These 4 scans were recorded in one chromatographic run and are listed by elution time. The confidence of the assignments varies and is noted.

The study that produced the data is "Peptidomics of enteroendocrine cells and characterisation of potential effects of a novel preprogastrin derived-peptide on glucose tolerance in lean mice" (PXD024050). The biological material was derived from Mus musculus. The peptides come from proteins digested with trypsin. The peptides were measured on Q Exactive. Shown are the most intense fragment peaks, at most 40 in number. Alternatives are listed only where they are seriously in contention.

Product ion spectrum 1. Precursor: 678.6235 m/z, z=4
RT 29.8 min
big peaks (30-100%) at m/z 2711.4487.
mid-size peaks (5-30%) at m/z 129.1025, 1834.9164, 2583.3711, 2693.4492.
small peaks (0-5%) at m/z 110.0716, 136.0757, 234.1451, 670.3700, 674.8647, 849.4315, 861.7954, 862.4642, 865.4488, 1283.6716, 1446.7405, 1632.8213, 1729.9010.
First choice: KGTVQRLGAAPSVYGGAGGHGTRISVSK
Confidence: possible
Other contenders: n/a
Ion assignments:
- 234.15: y2
- 1283.67: y14
- 1446.74: y15
- 1632.82: y17
- 1729.90: y18
- 865.45: y18(2+)
- 2583.37: y27
- 861.80: y27(3+)
- 129.10: y1-18
- 2711.45: precursor
- 110.07: Imm-H
- 136.08: Imm-Y

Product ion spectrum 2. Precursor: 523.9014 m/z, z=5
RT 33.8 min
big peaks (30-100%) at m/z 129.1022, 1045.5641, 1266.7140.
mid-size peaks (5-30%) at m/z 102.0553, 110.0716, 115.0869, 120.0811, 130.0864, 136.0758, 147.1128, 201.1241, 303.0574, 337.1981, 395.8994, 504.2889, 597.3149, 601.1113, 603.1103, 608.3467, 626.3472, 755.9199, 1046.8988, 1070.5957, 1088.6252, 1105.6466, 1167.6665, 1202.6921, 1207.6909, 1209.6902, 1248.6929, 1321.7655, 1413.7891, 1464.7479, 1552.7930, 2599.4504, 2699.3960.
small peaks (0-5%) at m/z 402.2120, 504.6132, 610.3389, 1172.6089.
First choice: KAHLGTALKANPFGGASHAKGIVLEK
Confidence: probable
Other contenders: n/a
Calculated mass: 2614.4707 Da
Precursor mass error: -0.0 ppm
Cleavages seen: 7 of 25
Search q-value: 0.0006
Ion assignments:
- 147.11: y1
- 1209.69: y12
- 1266.71: y13
- 1413.79: y14
- 755.92: y15(2+)
- 504.29: y15(3+)
- 337.20: b3
- 608.35: b6
- 1105.65: b11
- 1202.69: b12
- 129.10: y1-18
- 130.09: y1-17
- 1248.69: y13-18
- 1088.63: b11-17
- 102.06: Imm-E
- 110.07: Imm-H
- 120.08: Imm-F

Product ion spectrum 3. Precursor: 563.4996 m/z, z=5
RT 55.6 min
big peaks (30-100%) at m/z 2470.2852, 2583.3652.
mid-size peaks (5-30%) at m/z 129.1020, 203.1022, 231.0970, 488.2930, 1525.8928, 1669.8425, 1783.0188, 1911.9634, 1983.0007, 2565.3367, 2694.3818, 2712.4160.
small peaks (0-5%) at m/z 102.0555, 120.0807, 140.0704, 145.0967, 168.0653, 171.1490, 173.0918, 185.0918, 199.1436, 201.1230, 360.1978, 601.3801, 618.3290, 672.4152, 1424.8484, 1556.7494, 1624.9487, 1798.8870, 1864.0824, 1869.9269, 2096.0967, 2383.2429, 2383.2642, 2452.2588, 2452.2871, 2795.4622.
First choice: TEISEMNRNINRLQAEIEALKGQR
Confidence: probable
Other contenders: n/a
Calculated mass: 2812.4614 Da
Precursor mass error: +0.1 ppm
Cleavages seen: 8 of 23
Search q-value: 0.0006
Ion assignments:
- 360.20: y3
- 488.29: y4
- 601.38: y5
- 672.42: y6
- 2383.26: y20
- 2470.29: y21
- 2583.37: y22
- 2712.42: y23
- 231.10: b2
- 2452.29: y21-18
- 2565.34: y22-18
- 2694.38: y23-18
- 203.10: a2
- 201.12: IS internal
- 102.06: Imm-E

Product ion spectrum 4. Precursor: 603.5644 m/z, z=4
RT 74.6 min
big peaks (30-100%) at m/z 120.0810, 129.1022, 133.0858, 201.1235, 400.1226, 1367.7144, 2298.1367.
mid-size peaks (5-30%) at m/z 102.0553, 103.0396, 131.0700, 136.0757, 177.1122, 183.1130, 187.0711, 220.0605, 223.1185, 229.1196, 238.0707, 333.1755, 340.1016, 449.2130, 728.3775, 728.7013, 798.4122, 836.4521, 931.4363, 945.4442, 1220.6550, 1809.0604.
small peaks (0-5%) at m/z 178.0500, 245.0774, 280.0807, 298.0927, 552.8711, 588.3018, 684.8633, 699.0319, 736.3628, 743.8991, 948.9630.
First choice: IDASKSVDEVFGEVVKIFDKEG
Confidence: probable
Other contenders: n/a
Calculated mass: 2410.2268 Da
Precursor mass error: +0.7 ppm
Cleavages seen: 8 of 21
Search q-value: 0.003
Ion assignments:
- 333.18: y3
- 836.45: y7
- 1220.66: y11
- 1367.71: y12
- 798.41: y14(2+)
- 728.38: y20(3+)
- 2298.14: y21
- 229.12: b2
- 945.44: b9
- 187.07: y2-18
- 201.12: a2
- 245.08: DE internal
- 102.06: Imm-E
- 120.08: Imm-F